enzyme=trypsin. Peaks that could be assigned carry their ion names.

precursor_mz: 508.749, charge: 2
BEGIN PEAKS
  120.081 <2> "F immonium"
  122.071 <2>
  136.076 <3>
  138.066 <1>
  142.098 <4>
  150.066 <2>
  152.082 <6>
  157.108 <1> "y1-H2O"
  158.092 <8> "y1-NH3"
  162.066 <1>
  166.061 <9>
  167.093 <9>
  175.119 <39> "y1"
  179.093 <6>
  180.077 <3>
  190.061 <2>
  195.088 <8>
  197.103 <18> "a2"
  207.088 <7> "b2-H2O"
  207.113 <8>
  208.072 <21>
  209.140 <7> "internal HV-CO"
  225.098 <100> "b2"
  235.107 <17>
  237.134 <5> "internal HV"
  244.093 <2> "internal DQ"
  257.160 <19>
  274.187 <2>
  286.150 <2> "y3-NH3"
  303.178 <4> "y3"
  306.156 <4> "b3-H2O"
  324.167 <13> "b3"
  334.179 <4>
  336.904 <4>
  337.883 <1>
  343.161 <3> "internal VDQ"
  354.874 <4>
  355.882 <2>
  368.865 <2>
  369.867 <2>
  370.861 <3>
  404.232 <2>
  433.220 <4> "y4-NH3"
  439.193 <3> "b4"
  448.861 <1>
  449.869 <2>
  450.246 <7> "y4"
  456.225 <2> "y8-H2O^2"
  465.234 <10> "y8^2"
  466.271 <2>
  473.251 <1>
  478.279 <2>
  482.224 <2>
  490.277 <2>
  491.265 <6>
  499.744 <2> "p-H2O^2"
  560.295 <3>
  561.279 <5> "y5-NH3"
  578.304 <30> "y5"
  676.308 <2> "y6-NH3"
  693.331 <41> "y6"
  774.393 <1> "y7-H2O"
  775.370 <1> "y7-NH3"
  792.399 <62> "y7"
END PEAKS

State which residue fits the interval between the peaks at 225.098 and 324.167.
Observed difference: 99.069. Matching residue: valine (V). Residue mass: 99.068.

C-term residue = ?
The residue is arginine (R).

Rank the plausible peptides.
1) SHVDQFGAR: very strong

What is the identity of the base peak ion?
m/z 225.098, ion b2, the first 2 residues (SH), charge 1+.

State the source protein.
Glucosidase (GCM10007049_19030, A0A918PXR5, Echinicola pacifica), residues 540 to 548.

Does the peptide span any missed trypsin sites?
None were missed.

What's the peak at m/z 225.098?
The peak at m/z 225.098 belongs to b2, i.e. the first 2 residues (SH), charge 1+.